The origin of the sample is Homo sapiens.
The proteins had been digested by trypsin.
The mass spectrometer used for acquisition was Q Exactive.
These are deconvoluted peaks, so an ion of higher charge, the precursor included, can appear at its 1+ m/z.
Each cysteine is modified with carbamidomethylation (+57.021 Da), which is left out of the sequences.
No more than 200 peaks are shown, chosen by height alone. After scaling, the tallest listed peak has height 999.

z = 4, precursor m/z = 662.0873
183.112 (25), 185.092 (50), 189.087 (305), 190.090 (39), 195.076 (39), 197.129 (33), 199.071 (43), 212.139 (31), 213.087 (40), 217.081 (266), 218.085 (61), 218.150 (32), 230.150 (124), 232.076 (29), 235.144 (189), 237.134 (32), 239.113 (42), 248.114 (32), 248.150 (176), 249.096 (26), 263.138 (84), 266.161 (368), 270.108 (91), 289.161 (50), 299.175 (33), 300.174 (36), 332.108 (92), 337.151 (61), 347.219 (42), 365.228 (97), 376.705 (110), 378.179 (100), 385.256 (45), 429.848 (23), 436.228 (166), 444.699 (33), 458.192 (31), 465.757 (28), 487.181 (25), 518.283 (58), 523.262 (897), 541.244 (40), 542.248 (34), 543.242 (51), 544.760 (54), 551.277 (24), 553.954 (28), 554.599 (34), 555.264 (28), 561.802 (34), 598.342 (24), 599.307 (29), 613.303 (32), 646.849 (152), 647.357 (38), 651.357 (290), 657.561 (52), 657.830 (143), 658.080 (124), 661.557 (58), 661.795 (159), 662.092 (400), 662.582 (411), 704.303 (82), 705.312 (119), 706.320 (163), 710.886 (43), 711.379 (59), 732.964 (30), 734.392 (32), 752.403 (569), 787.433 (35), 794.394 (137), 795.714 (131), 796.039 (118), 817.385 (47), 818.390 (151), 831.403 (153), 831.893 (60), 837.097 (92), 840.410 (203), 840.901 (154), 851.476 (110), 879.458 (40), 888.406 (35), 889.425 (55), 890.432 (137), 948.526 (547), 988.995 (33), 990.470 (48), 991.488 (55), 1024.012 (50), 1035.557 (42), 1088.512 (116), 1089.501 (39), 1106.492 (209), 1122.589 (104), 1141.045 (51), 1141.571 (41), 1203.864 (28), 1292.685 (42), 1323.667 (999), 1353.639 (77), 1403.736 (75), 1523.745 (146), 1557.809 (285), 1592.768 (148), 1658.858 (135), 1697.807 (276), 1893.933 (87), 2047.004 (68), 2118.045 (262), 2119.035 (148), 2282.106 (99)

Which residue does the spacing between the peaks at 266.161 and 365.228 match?
For a gap of 99.067, the match is valine (V), with residue mass 99.068.

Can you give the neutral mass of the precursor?
The value is 2644.320 Da, the product of (m/z − 1.00728) and 4.

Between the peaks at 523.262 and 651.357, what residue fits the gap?
The separation is 128.095, consistent with lysine (K) at residue mass 128.095.

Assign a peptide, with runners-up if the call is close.
HKVYACEVTHQGLSSPVTKSFNR
Certainty: 99%

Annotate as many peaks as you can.
289.161 y2 +NR, 436.228 y3 +F, 523.262 y4 +S, 651.357 y5 +K, 752.403 y6 +T, 376.705 y6^2, 851.476 y7 +V, 948.526 y8 +P, 1035.557 y9 +S, 518.283 y9^2, 1122.589 y10 +S, 561.802 y10^2, 1292.685 y12 +GL, 646.849 y12^2, 710.886 y13^2 +Q, 1557.809 y14 +H, 1658.858 y15 +T, 879.458 y16^2 +V, 2047.004 y18 +CE, 1024.012 y18^2, 2118.045 y19 +A, 1141.045 y20^2 +Y, 266.161 b2 +HK, 365.228 b3 +V, 300.174 b5^2 +YA, 888.406 b7 +CE, 444.699 b7^2, 1088.512 b9 +VT, 544.760 b9^2, 613.303 b10^2 +H, 1353.639 b11 +Q, 1523.745 b13 +GL, 1697.807 b15 +SS, 1893.933 b17 +PV, 734.392 y6-18, 465.757 y8-18^2, 1403.736 y13-17, 248.150 b2-18, 347.219 b3-18, 1592.768 b14-18, 840.410 b15-18^2, 889.425 b16-17^2, 988.995 b18-18^2, 657.830 precursor-17^4, 185.092 internal SP, 197.129 internal PV, 212.139 internal TK-18, 230.150 internal TK, 232.076 internal AC, 235.144 internal VY-28, 239.113 internal TH, 263.138 internal VY, 658.080 precursor-17^4 13C, 2119.035 y19 13C

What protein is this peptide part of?
Immunoglobulin kappa constant (IGKC, P01834), residues 82 to 104 (other genes whose proteins hold it: 1).

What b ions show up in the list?
b2, b3, b5, b7, b9, b10, b11, b13, b15 and b17.